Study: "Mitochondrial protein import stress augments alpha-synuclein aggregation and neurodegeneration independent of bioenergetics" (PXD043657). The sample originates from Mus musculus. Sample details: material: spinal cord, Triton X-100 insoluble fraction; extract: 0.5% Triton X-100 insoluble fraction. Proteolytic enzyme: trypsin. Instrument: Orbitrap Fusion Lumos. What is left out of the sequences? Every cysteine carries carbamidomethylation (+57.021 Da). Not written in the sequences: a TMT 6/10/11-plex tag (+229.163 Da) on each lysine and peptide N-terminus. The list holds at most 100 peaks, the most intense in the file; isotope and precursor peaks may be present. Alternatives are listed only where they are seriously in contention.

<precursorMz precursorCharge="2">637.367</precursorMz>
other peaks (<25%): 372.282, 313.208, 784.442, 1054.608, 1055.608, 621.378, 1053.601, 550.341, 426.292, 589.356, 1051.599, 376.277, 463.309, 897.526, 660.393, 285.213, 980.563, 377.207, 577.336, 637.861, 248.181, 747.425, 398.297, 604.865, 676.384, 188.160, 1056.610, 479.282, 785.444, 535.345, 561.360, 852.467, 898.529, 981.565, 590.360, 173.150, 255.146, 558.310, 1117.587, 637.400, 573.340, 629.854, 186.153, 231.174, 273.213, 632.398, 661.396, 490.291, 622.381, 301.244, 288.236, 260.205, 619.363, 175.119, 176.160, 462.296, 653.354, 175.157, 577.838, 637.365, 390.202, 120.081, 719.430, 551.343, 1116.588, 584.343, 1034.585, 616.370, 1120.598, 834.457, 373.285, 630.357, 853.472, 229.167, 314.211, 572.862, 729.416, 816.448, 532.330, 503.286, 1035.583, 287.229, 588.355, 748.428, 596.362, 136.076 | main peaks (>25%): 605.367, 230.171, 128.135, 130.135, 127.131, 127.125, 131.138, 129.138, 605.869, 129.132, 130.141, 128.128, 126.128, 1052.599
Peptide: M(ox)IYASSK [99%]
Molecular formula: C51[13C]8H98N10[15N]2O16S
Theoretical neutral mass: 1272.7154 Da
Backbone bonds with an ion: 6 of 6
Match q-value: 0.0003
Measured neutral mass: 1272.719 Da
Explained peaks: y1 +K 376.277, y2 +S 463.309, y3 +S 550.341, y4 +A 621.378, y5 +Y 784.442, y6 +I 897.526, b1 +M(ox) 377.207, b2 +I 490.291, b3 +Y 653.354, y3-H2O 532.330, b2-CH4SO 426.292, b3-CH4SO 589.356, b4-CH4SO 660.393, b5-CH4SO 747.425, b6-CH4SO 834.457, a2 462.296, parent-CH4SO++ 605.367, parent++ 637.365, imm(Y) 136.076, intact tag 230.171, reporter 126.128, reporter 127.125, reporter 127.131, reporter 128.128, reporter 128.135, reporter 129.132, reporter 129.138, reporter 130.135, reporter 130.141, reporter 131.138, intact tag 13C 231.174, y3 13C 551.343, b3-CH4SO 13C 590.360, parent-CH4SO++ 13C 605.869, y4 13C 622.381, b4-CH4SO 13C 661.396, b5-CH4SO 13C 748.428, y5 13C 785.444, y6 13C 898.529